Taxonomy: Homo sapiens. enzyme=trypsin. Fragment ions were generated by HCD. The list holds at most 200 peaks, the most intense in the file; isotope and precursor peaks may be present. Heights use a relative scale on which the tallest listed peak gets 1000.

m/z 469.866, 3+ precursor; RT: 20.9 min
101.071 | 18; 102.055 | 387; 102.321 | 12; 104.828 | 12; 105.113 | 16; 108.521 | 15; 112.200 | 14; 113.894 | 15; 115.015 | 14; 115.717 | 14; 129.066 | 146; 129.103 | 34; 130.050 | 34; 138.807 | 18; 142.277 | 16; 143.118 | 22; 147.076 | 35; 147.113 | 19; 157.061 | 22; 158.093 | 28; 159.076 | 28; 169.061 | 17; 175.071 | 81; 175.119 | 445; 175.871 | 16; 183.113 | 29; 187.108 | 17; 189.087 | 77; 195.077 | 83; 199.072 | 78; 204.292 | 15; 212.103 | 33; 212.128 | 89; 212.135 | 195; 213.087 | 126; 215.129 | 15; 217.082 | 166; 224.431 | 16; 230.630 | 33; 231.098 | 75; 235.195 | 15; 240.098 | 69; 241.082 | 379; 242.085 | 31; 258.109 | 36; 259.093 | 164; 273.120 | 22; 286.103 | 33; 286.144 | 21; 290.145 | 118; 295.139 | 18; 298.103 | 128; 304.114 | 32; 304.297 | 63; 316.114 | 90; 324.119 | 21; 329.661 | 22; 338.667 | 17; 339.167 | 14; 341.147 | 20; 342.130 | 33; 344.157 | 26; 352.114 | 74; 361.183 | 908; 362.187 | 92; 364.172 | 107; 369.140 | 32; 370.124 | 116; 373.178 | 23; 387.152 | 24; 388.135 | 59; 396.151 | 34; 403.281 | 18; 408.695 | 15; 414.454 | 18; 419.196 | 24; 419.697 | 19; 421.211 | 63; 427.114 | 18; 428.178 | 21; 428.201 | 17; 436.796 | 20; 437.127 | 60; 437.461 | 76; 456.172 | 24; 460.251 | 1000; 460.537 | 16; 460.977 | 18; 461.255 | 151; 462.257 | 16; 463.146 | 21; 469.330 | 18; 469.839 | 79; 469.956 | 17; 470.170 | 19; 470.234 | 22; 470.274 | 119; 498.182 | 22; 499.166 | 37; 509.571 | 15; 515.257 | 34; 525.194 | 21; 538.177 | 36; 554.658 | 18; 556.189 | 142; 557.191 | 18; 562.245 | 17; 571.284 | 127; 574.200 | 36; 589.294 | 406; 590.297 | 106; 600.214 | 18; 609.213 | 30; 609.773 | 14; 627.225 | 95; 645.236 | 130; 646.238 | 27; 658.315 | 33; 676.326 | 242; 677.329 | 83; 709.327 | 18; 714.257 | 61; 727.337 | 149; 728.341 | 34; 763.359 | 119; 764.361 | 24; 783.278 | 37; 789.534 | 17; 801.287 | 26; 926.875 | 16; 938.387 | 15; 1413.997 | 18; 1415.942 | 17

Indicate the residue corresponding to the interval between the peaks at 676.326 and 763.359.
The gap equals 87.033 and corresponds to serine (S), which has a residue mass of 87.032.

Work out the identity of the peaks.
101.07 int GA-CO, 102.06 a1, 129.07 int GA, 147.08 int SS-CO, 157.06 int SS-H2O, 158.09 y1-NH3, 159.08 int AS, 175.07 int SS, 175.12 y1, 189.09 int SE-CO, 199.07 int SE-H2O, 217.08 int SE, 230.63 y4^2, 231.10 a2, 240.10 int EGA-H2O, 241.08 b2-H2O, 242.09 b2-H2O+i, 258.11 int EGA, 259.09 b2, 273.12 y2-NH3, 286.10 int SSE-H2O, 286.14 y5-H2O^2, 290.15 y2, 298.10 int EEG-H2O, 304.11 int SSE, 316.11 int EEG, 329.66 y6-H2O^2, 338.67 y6^2, 339.17 y6^2+i, 344.16 y3-NH3, 361.18 y3, 362.19 y3+i, 370.12 b3-H2O, 373.18 y7-H2O^2, 387.15 int EEGA, 388.14 b3, 408.70 y8-H2O^2, 460.25 y4, 461.26 y4+i, 462.26 y4+2i, 499.17 b4-H2O, 556.19 b5-H2O, 557.19 b5-H2O+i, 571.28 y5-H2O, 574.20 b5, 589.29 y5, 590.30 y5+i, 627.23 b6-H2O, 645.24 b6, 646.24 b6+i, 658.32 y6-H2O, 676.33 y6, 677.33 y6+i, 714.26 b7-H2O, 763.36 y7, 764.36 y7+i, 801.29 b8-H2O

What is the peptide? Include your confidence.
  EEEEGASSEVADR 0.99

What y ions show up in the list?
y1, y2, y3, y4, y5, y6 and y7.

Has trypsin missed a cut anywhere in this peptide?
No missed cleavages.

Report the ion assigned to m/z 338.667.
At m/z 338.667: y6^2, corresponding to the last 6 residues (SEVADR), charge 2+.

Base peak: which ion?
The ion y4 gives the peak at m/z 460.251; it corresponds to the last 4 residues (VADR), charge 1+.